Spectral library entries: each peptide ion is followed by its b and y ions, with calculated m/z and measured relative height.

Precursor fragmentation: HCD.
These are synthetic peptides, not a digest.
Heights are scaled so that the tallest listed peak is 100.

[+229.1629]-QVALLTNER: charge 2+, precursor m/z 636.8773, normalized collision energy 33
(175.119 | 100) = y1
(304.162 | 5) = y2
(358.229 | 100) = b1
(418.204 | 5) = y3
(457.297 | 48) = b2
(519.252 | 9) = y4
(528.334 | 68) = b3
(632.336 | 23) = y5
(641.418 | 88) = b4
(745.420 | 18) = y6
(754.502 | 66) = b5
(816.457 | 67) = y7
(855.550 | 26) = b6
(915.526 | 89) = y8
(969.593 | 8) = b7
(1098.636 | 46) = b8

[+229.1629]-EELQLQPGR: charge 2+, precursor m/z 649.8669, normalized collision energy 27
(175.119 | 46) = y1
(232.140 | 4) = y2
(329.193 | 100) = y3
(359.213 | 57) = b1
(457.252 | 22) = y4
(488.255 | 65) = b2
(570.336 | 20) = y5
(601.339 | 35) = b3
(698.394 | 23) = y6
(729.398 | 54) = b4
(811.478 | 41) = y7
(842.482 | 36) = b5
(940.521 | 33) = y8
(970.541 | 94) = b6
(1124.615 | 12) = b8

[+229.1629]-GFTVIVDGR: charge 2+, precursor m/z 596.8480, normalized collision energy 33
(175.119 | 13) = y1
(232.140 | 100) = y2
(287.192 | 4) = b1
(347.167 | 21) = y3
(434.260 | 5) = b2
(446.236 | 2) = y4
(535.308 | 9) = b3
(559.320 | 2) = y5
(634.376 | 21) = b4
(658.388 | 2) = y6
(747.460 | 22) = b5
(759.436 | 2) = y7
(846.529 | 13) = b6
(906.504 | 2) = y8
(961.556 | 43) = b7
(1018.577 | 2) = b8